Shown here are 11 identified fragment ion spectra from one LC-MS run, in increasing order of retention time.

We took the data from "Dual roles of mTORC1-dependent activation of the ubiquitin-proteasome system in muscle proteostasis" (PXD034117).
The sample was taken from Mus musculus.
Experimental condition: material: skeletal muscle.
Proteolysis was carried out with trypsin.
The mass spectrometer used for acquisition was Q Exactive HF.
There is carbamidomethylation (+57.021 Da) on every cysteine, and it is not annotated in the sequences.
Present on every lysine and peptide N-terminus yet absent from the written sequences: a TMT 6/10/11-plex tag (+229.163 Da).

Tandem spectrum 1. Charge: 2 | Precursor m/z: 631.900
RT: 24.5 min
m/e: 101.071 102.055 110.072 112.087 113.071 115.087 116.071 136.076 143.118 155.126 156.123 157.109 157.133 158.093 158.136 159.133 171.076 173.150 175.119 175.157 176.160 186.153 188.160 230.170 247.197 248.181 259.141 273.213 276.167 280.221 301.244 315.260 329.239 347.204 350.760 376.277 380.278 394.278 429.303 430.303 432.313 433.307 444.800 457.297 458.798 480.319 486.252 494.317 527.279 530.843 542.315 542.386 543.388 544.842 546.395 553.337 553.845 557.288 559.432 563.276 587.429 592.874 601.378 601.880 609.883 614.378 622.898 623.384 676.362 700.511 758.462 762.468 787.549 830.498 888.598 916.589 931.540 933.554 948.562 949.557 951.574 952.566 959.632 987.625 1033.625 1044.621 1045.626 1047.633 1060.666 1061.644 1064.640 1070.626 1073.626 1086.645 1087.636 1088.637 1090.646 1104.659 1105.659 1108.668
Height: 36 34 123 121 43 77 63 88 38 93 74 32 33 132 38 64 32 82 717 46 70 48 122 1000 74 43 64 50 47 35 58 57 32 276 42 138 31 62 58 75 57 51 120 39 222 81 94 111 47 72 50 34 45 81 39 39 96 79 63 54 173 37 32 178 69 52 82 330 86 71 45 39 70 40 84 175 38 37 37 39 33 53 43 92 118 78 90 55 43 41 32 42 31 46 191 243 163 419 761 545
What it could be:
* KLSEATR 99%
Peak labels: 102.055 is imm. E, 112.087 is imm. R-NH3, 157.109 is y1-H2O, 158.093 is y1-NH3, 175.119 is y1, 230.170 is whole tag, 259.141 is y2-NH3, 276.167 is y2, 347.204 is y3, 458.798 is b4++, 494.317 is b5++, 544.842 is b6++, 559.432 is a1, 563.276 is y5, 587.429 is b1, 623.384 is parent-NH3++, 676.362 is y6, 700.511 is b2, 787.549 is b3, 888.598 is a4, 916.589 is b4, 959.632 is a5, 987.625 is b5

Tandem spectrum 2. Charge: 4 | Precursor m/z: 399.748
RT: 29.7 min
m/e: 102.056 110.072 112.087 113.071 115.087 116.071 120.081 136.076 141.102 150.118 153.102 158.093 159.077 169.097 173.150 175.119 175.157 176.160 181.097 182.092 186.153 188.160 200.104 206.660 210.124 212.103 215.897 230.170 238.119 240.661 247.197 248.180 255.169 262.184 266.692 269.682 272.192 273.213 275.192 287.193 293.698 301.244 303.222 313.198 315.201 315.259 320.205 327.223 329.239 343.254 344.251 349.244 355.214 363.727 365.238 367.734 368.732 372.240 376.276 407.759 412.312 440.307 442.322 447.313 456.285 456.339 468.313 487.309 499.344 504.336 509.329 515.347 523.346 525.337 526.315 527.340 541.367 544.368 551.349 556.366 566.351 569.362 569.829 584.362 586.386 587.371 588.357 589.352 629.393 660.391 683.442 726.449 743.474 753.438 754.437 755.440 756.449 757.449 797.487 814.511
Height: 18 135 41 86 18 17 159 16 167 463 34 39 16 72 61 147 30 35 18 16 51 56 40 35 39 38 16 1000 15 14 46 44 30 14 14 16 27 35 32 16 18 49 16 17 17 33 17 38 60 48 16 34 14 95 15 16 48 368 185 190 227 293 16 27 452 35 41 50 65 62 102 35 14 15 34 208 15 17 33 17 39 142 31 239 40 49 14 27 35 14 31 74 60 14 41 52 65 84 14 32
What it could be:
* PLSGTPAPNKR 99%
Peak labels: 112.087 is imm. R-NH3, 158.093 is y1-NH3, 175.119 is y1, 230.170 is whole tag, 266.692 is y2++, 315.201 is y3-NH3++, 327.223 is b1, 363.727 is y4-NH3++, 372.240 is y4++, 407.759 is y5++, 412.312 is a2, 440.307 is b2, 456.285 is y6++, 499.344 is a3, 509.329 is b3-H2O, 515.347 is y2-NH3, 526.315 is y8-H2O++, 527.340 is b3, 556.366 is a4, 566.351 is b4-H2O, 569.362 is internal PNK, 569.829 is y9-H2O++, 584.362 is b4, 629.393 is y3-NH3, 726.449 is y4-NH3, 743.474 is y4, 797.487 is y5-NH3, 814.511 is y5

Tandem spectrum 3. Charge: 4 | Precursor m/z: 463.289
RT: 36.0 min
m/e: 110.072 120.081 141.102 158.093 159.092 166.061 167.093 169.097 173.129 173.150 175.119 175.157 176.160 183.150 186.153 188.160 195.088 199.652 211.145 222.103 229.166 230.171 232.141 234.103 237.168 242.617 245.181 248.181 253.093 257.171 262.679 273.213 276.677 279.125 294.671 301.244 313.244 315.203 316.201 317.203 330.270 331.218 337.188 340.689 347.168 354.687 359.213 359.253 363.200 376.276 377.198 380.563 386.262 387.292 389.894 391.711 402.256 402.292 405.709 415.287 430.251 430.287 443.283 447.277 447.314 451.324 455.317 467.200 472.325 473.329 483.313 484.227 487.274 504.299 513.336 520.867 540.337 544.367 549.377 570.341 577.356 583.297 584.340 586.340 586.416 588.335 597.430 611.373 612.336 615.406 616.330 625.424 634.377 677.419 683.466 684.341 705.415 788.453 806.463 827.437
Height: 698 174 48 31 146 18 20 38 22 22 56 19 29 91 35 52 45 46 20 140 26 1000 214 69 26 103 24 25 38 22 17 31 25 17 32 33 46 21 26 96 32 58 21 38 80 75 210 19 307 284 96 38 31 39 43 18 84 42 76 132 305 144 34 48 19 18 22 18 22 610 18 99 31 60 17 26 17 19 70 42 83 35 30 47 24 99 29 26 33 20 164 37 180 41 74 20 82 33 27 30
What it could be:
* EAWHGKPLPK 99%
Peak labels: 110.072 is imm. H, 159.092 is imm. W, 230.171 is whole tag, 237.168 is y2++, 331.218 is a1, 359.213 is b1, 359.253 is y1-NH3, 376.276 is y1, 377.198 is b4++, 389.894 is b6+++, 402.256 is a2, 405.709 is b5++, 430.251 is b2, 455.317 is y2-H2O, 473.329 is y2, 520.867 is y5++, 549.377 is y6++, 584.340 is b6++, 586.416 is y3, 588.335 is a3, 616.330 is b3, 625.424 is internal GKPL, 683.466 is y4
Probably co-isolated: SLFGATVHDGR (3+, m/z 463.59): 175.119 is y1, 232.141 is y2, 347.168 is y3, 430.287 is b2, 484.227 is y4, 577.356 is b3, 583.297 is y5, 634.377 is b4, 684.341 is y6, 705.415 is b5, 806.463 is b6

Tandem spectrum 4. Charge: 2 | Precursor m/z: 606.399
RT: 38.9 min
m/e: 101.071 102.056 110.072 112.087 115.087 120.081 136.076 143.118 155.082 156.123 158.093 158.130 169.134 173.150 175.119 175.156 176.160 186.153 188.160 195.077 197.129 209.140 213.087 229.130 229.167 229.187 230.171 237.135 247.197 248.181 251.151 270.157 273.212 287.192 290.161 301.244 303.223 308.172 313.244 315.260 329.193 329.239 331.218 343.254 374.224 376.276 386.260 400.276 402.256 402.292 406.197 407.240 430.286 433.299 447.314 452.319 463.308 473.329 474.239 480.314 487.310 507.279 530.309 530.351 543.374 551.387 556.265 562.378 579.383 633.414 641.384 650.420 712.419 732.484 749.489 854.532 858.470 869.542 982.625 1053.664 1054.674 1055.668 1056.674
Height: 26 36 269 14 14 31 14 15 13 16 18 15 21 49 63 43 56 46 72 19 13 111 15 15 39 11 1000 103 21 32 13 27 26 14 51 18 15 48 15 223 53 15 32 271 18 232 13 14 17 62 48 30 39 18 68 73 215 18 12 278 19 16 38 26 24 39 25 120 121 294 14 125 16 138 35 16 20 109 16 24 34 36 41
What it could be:
* IHVAVSK 99%
Peak labels: 110.072 is imm. H, 209.140 is internal HV-CO, 230.171 is whole tag, 237.135 is internal HV, 308.172 is internal HVA, 315.260 is a1, 343.254 is b1, 376.276 is y1, 407.240 is internal HVAV, 452.319 is a2, 463.308 is y2, 480.314 is b2, 551.387 is a3, 562.378 is y3, 579.383 is b3, 633.414 is y4, 650.420 is b4, 732.484 is y5, 749.489 is b5, 869.542 is y6

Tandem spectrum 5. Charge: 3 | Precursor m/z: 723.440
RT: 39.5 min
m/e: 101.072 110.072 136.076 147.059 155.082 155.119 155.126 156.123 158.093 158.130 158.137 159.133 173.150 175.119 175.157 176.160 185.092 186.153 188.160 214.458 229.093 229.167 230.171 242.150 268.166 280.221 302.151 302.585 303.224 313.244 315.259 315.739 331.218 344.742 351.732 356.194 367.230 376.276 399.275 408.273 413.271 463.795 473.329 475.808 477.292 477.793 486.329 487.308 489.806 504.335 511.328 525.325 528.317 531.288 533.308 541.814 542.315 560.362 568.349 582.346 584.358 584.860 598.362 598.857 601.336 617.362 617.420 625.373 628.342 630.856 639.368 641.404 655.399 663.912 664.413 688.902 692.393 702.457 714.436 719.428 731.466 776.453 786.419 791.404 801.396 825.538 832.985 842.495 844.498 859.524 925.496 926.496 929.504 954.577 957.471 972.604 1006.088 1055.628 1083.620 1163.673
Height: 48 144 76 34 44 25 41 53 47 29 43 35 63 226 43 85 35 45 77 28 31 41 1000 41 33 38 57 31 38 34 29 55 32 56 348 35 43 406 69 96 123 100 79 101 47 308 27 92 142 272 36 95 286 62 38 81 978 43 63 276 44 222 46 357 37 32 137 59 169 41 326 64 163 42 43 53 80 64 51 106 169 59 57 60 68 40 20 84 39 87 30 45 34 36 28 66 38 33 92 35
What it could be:
* TKHEEILQNLQK 99%
Peak labels: 101.072 is imm. Q, 110.072 is imm. H, 230.171 is whole tag, 303.224 is a1, 331.218 is b1, 344.742 is b2++, 356.194 is internal LQN, 376.276 is y1, 413.271 is b3++, 477.793 is b4++, 487.308 is y2-NH3, 504.335 is y2, 533.308 is b5-H2O++, 542.315 is b5++, 598.857 is b6++, 617.420 is y3, 655.399 is b7++, 714.436 is y4-NH3, 719.428 is b8++, 731.466 is y4, 776.453 is b9++, 825.538 is b3, 832.985 is b10++, 842.495 is y5-NH3, 859.524 is y5, 954.577 is b4, 972.604 is y6, 1055.628 is a5, 1083.620 is b5

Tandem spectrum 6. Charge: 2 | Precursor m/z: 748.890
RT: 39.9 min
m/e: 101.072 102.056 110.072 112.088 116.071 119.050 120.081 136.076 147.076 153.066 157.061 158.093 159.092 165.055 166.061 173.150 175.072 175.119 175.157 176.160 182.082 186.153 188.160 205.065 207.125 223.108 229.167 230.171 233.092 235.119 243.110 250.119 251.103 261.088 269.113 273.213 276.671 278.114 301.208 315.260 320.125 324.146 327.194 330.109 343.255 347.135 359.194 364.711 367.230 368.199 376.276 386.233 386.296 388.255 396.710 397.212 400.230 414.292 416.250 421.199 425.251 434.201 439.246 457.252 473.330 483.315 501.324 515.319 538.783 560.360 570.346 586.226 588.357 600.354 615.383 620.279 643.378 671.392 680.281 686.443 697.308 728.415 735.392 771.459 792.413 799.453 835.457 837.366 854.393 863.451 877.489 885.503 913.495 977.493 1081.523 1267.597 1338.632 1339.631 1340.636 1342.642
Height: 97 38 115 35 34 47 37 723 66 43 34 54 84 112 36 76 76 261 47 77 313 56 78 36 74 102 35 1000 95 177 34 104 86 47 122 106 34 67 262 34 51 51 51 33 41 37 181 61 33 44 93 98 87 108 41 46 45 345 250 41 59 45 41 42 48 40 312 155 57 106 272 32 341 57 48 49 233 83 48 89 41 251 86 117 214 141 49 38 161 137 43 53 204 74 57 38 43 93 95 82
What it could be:
* WVQPHWSGDR 99%
Peak labels: 101.072 is imm. Q, 110.072 is imm. H, 112.088 is imm. R-NH3, 158.093 is y1-NH3, 159.092 is imm. W, 175.119 is y1, 230.171 is whole tag, 388.255 is a1, 416.250 is b1, 434.201 is y4, 439.246 is b5++, 515.319 is b2, 615.383 is a3, 620.279 is y5, 643.378 is b3, 837.366 is y7-NH3, 854.393 is y7, 877.489 is b5, 1081.523 is y9

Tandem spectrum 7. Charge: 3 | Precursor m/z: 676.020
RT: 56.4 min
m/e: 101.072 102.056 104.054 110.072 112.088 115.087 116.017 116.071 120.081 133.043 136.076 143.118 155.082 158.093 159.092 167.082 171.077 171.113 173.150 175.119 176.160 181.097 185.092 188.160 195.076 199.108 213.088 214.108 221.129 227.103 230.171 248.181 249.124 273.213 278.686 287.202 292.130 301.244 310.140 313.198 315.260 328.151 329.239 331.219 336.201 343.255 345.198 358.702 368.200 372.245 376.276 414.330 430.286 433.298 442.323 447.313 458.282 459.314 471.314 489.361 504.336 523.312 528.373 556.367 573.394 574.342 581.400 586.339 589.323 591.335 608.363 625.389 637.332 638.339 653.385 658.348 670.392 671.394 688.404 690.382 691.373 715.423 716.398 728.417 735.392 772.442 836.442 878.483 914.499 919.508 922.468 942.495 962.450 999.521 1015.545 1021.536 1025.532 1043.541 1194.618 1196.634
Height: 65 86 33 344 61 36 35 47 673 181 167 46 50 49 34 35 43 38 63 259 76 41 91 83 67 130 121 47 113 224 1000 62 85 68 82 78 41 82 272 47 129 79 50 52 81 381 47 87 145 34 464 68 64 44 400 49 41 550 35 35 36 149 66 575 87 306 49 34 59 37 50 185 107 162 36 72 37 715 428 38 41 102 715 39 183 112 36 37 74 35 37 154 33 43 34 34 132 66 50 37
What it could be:
* LVNCPETFTPDM[Oxidation]K 99%
Peak labels: 102.056 is imm. E, 104.054 is imm. M, 120.081 is imm. F, 133.043 is imm. C(cam), 230.171 is whole tag, 310.140 is internal PET-H2O, 315.260 is a1, 328.151 is internal PET, 336.201 is y4-CH4SO++, 343.255 is b1, 368.200 is y4++, 376.276 is y1, 414.330 is a2, 442.323 is b2, 459.314 is y2-CH4SO, 523.312 is y2, 528.373 is a3, 556.367 is b3, 574.342 is y3-CH4SO, 638.339 is y3, 671.394 is y4-CH4SO, 688.404 is a4, 716.398 is b4, 735.392 is y4, 772.442 is y5-CH4SO, 836.442 is y5, 914.499 is a6, 919.508 is y6-CH4SO, 942.495 is b6, 1015.545 is a7, 1025.532 is b7-H2O, 1043.541 is b7

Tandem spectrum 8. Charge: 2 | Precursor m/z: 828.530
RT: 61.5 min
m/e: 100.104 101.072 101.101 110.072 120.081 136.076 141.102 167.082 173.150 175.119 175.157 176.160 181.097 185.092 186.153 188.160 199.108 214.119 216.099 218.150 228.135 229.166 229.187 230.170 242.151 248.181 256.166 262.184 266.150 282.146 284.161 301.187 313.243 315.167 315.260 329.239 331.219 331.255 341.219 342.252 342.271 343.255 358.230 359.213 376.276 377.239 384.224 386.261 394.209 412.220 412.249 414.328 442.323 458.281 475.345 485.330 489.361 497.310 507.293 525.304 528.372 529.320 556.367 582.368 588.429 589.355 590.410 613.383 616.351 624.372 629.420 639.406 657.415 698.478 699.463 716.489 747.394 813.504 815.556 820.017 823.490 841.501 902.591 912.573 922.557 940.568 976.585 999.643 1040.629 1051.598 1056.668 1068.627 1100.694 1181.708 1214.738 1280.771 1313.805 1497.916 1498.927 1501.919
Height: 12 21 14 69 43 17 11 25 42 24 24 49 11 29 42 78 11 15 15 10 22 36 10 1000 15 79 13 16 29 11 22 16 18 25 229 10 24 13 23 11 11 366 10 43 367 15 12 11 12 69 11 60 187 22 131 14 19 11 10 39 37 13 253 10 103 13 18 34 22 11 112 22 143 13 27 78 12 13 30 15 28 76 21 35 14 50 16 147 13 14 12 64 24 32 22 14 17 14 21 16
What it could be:
* LVNTPSVQLVK 99%
Peak labels: 101.072 is imm. Q, 167.082 is internal PS-H2O, 181.097 is internal TP-H2O, 185.092 is internal PS, 199.108 is internal TP, 214.119 is internal VN, 216.099 is internal NT, 228.135 is internal VQ, 230.170 is whole tag, 242.151 is internal QL, 266.150 is internal PSV-H2O, 284.161 is internal PSV, 315.167 is internal VNT, 315.260 is a1, 341.219 is internal VQL, 343.255 is b1, 376.276 is y1, 412.220 is internal VNTP, 414.328 is a2, 442.323 is b2, 475.345 is y2, 525.304 is internal PSVQL, 528.372 is a3, 556.367 is b3, 588.429 is y3, 624.372 is internal PSVQLV, 629.420 is a4, 639.406 is b4-H2O, 657.415 is b4, 698.478 is y4-H2O, 699.463 is y4-NH3, 716.489 is y4, 813.504 is a6, 815.556 is y5, 820.017 is parent-NH3++, 823.490 is b6-H2O, 841.501 is b6, 902.591 is y6, 912.573 is a7, 922.557 is b7-H2O, 940.568 is b7, 999.643 is y7, 1040.629 is a8, 1051.598 is b8-NH3, 1068.627 is b8, 1100.694 is y8, 1181.708 is b9, 1214.738 is y9, 1280.771 is b10, 1313.805 is y10

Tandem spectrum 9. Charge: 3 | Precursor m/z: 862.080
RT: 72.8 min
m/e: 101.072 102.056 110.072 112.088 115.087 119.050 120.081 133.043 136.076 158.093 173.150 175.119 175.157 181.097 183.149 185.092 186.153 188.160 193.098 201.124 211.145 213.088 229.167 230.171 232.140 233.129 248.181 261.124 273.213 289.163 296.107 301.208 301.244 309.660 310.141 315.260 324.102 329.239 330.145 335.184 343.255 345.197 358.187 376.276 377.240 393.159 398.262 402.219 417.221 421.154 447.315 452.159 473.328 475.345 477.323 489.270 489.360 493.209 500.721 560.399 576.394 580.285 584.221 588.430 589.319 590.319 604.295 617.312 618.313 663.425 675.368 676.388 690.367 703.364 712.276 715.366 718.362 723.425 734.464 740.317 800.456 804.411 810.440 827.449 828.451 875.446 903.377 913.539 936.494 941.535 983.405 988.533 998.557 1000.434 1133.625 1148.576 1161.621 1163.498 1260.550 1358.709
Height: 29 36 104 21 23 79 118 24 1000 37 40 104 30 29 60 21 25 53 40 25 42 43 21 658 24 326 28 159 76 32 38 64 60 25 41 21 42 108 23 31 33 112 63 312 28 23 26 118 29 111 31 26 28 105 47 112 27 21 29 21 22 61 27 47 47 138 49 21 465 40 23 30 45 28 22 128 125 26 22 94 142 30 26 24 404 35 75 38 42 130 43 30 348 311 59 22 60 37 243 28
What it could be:
* VCEPLLGYYPYPYCYQGGR 99%
Peak labels: 101.072 is imm. Q, 102.056 is imm. E, 112.088 is imm. R-NH3, 133.043 is imm. C(cam), 136.076 is imm. Y, 158.093 is y1-NH3, 175.119 is y1, 183.149 is internal PL-CO, 211.145 is internal PL, 230.171 is whole tag, 232.140 is y2, 233.129 is internal YP-CO, 261.124 is internal YP, 289.163 is y3, 296.107 is internal YC-CO, 301.244 is a1, 324.102 is internal YC, 329.239 is b1, 417.221 is y4, 421.154 is internal PYC, 452.159 is internal CYQ, 489.270 is b2, 500.721 is y8++, 580.285 is y5, 584.221 is internal YPYC, 590.319 is a3, 618.313 is b3, 712.276 is internal PYCYQ, 715.366 is b4, 740.317 is y6, 800.456 is a5, 810.440 is b5-H2O, 828.451 is b5, 903.377 is y7, 913.539 is a6, 941.535 is b6, 983.405 is y8-NH3, 998.557 is b7, 1000.434 is y8, 1133.625 is a8, 1161.621 is b8, 1163.498 is y9, 1260.550 is y10

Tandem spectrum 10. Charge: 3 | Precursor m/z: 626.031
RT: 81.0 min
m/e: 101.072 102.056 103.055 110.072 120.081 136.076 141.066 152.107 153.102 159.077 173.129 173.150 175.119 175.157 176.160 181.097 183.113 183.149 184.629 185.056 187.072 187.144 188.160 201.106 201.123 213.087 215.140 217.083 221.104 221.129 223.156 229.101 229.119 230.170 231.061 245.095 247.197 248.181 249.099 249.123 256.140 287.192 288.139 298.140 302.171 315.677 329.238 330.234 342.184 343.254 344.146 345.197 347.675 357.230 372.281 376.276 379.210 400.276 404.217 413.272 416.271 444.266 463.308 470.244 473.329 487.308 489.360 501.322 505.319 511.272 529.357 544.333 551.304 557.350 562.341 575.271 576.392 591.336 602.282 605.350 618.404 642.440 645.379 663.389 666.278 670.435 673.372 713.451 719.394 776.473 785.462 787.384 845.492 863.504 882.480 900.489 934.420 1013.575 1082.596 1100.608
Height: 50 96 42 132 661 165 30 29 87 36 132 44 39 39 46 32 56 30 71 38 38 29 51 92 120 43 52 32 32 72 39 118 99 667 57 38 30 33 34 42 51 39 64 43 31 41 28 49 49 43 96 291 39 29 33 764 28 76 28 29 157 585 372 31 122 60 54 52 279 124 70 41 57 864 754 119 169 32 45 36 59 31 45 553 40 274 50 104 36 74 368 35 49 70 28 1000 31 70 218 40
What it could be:
* DVILDDLSLTGEK 99%
Peak labels: 102.056 is imm. E, 141.066 is internal TG-H2O, 159.077 is internal TG, 173.129 is internal LS-CO, 183.113 is internal LS-H2O, 187.072 is internal GE, 187.144 is internal LT-CO, 201.123 is internal LS, 215.140 is internal LT, 229.119 is internal LD, 230.170 is whole tag, 231.061 is internal DD, 302.171 is internal SLT, 344.146 is internal LDD, 345.197 is b1, 376.276 is y1, 416.271 is a2, 444.266 is b2, 487.308 is y2-H2O, 505.319 is y2, 529.357 is a3, 544.333 is y3-H2O, 557.350 is b3, 562.341 is y3, 642.440 is a4, 645.379 is y4-H2O, 663.389 is y4, 670.435 is b4, 776.473 is y5, 785.462 is b5, 845.492 is y6-H2O, 863.504 is y6, 882.480 is b6-H2O, 900.489 is b6, 1013.575 is b7, 1082.596 is b8-H2O, 1100.608 is b8

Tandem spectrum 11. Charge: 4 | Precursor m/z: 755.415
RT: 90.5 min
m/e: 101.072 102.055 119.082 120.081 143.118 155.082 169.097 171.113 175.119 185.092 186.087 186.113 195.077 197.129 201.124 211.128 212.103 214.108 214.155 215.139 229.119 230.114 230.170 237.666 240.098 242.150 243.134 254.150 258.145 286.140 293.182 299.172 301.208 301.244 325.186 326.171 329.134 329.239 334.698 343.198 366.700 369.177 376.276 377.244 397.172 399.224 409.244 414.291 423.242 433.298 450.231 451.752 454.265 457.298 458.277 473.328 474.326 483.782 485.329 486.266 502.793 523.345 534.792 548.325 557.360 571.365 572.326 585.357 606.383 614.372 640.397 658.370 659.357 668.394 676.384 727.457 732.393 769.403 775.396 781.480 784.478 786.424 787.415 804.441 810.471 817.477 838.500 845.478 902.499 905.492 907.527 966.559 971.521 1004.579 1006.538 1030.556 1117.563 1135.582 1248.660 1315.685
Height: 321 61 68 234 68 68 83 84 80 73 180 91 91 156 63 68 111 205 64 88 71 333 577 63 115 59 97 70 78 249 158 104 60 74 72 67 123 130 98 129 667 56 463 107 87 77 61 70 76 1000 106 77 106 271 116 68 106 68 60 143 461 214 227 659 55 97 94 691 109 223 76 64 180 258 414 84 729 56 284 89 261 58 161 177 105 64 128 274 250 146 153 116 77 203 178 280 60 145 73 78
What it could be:
* VQQM[Oxidation]IGQIDGLITQLETTQQDGK 99%
Peak labels: 101.072 is imm. Q, 102.055 is imm. E, 230.170 is whole tag, 286.140 is internal IDG, 299.172 is internal IGQ, 301.244 is a1, 325.186 is internal ITQ-H2O, 329.239 is b1, 343.198 is internal ITQ, 376.276 is y1, 399.224 is internal IDGL, 433.298 is y2, 457.298 is b2, 548.325 is y3, 557.360 is a3, 585.357 is b3, 658.370 is y4-H2O, 659.357 is y4-NH3, 668.394 is b4-CH4SO, 676.384 is y4, 732.393 is b4, 781.480 is b5-CH4SO, 786.424 is y5-H2O, 787.415 is y5-NH3, 804.441 is y5, 817.477 is a5, 838.500 is b6-CH4SO, 845.478 is b5, 902.499 is b6, 905.492 is y6, 966.559 is b7-CH4SO, 1006.538 is y7, 1030.556 is b7, 1117.563 is y8-H2O, 1135.582 is y8, 1248.660 is y9, 1315.685 is b10